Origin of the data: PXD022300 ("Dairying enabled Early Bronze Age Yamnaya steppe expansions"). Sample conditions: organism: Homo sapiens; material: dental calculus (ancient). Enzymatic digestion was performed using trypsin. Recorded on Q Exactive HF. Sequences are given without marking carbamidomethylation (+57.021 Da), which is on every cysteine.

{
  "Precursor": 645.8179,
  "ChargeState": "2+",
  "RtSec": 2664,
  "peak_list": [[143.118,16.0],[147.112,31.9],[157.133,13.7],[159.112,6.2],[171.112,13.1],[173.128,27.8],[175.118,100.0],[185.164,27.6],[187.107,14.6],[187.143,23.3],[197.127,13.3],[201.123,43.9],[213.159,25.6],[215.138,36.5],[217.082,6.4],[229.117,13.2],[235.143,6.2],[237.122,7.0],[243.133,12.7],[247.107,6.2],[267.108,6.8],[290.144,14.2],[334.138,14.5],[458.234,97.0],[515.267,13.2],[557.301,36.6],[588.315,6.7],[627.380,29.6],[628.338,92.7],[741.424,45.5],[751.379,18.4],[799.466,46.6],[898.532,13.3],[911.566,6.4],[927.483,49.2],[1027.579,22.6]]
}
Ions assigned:
  175.118 y1
  458.234 y4
  628.338 y6
  927.483 y9
  741.424 y7
  557.301 y5
  215.138 internal EI-CO
  143.118 internal AV-CO
  334.138 internal FGE
  290.144 y2
  197.127 internal VP
  171.112 internal AV
  243.133 internal EI
  217.082 b2
Proposed sequence: DTFGEIAVPADR (99%)
Modified residues: none; Monoisotopic mass: 1289.6252 Da; Error: -3.0 ppm; Share of listed intensity explained: 57%; Neutral mass: 1289.621 Da; Residues whose order the peaks leave open: D1-T2, G4-E5, P9-A10